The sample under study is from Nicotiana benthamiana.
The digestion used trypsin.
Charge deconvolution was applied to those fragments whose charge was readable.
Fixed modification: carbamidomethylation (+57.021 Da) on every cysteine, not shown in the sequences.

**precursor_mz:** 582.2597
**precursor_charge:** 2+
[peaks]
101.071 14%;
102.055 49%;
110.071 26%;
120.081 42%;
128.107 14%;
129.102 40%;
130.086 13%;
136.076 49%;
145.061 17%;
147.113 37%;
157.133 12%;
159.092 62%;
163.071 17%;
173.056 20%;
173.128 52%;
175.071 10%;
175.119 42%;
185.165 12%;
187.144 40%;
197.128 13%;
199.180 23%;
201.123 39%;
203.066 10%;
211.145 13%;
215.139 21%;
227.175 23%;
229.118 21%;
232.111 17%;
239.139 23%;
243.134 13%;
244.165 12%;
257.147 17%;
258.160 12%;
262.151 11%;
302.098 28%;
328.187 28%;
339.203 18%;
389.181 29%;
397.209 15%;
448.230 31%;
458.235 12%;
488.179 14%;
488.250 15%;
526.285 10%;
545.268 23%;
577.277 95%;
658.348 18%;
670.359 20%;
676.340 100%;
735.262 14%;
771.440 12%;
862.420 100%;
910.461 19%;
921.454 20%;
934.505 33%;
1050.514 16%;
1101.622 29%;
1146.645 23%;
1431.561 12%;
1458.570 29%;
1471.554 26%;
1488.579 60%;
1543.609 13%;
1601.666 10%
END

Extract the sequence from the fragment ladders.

Since the precursor at m/z 582.2597 has charge 2+, its neutral mass is 1162.505 Da.

y-ion ladder, read starting at the C-terminus, from H2O plus a proton (19.018):
y1 175.119: +156.101 = R
y2 262.151: +87.032 = S
y3 448.230: +186.079 = W
y4 577.277: +129.047 = E
y5 676.340: +99.063 = V
y6 862.420: +186.080 = W
The last y ion falls 301.09 short of MH+, which corresponds to possibly D + W (order not shown)

Starting from a proton (1.007), the b series reads from the N-terminus:
b2 173.056: +172.049 = possibly D + G (order not shown)
b3 302.098: +129.042 = E
b4 488.179: +186.081 = W

Result: [172.049]EWVEWSR, incomplete where a mass is shown.

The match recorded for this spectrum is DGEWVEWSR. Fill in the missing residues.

172.049: DG, 172.048 by calculation
The peptide's calculated mass is 1162.504 Da.

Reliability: very strong, 99%
Fragment ions: {"175.119": "y1", "262.151": "y2", "448.230": "y3", "577.277": "y4", "676.340": "y5", "862.420": "y6", "173.056": "b2", "302.098": "b3", "488.179": "b4", "145.061": "a2", "102.055": "immonium E", "159.092": "immonium W"}